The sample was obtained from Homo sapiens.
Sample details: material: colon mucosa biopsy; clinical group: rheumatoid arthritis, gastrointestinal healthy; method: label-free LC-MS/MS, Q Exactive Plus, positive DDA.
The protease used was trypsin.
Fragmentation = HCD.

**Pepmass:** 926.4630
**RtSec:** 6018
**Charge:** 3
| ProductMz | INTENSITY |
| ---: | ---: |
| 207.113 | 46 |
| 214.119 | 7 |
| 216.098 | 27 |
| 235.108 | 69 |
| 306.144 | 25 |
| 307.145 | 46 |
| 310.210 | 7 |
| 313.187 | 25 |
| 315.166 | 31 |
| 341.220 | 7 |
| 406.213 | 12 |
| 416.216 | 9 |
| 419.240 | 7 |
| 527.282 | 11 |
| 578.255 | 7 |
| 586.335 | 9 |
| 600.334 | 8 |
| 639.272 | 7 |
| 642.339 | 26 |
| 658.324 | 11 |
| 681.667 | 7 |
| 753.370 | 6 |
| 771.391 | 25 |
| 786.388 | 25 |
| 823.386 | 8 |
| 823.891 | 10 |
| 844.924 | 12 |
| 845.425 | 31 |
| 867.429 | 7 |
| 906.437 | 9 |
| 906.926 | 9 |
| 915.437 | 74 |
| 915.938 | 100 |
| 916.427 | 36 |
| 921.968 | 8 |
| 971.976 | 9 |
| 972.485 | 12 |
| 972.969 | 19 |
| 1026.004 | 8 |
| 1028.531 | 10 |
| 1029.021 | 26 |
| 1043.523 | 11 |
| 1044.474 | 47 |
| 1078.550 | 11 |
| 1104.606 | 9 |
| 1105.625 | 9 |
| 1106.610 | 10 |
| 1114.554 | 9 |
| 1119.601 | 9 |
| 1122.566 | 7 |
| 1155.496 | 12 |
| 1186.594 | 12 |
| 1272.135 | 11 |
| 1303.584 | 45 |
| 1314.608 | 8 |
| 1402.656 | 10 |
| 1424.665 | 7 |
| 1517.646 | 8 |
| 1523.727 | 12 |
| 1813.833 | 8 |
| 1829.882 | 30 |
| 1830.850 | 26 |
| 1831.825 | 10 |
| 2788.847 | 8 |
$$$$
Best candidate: YAATSQVLLPSKDVMQGTDEHVVC[+57.0215]K with an M+1 precursor (85%)
PTMs: carbamidomethylation on C24
Formula: C119H194N32O40S2
Monoisotopic mass: 2775.3572 Da
Matched intensity: 66%
Bond coverage: 14 of 24
From protein: Immunoglobulin heavy constant mu (IGHM, P01871)
Residues: 65-89
Neutral mass: 2776.367 Da (M+1 peak)
Order not fixed by the main ion series: Y1-A2, T4-V7, P10-S11, M15-Q16, G17-D19, H21-V22, C24-K25
Fragment matches: 307.145 (y2), 406.213 (y3), 642.339 (y5), 771.391 (y6), 1044.474 (y9), 1303.584 (y11), 1402.656 (y12), 1517.646 (y13), 823.386 (y14²⁺), 1829.882 (y16), 915.437 (y16²⁺), 971.976 (y17²⁺), 1028.531 (y18²⁺), 235.108 (b2), 306.144 (b3), 753.370 (y6-H2O), 1155.496 (y10-NH3), 578.255 (y10-NH3²⁺), 906.437 (y16-H2O²⁺), 906.926 (y16-NH3²⁺), 207.113 (a2), 216.098 (internal SQ), 313.187 (internal PSK), 315.166 (internal SQV), 341.220 (internal QVL), 416.216 (internal TSQV), 527.282 (internal PSKDV), 658.324 (internal PSKDVM), 823.891 (y14²⁺ M+1), 915.938 (y16²⁺ M+1), 972.485 (y17²⁺ M+1)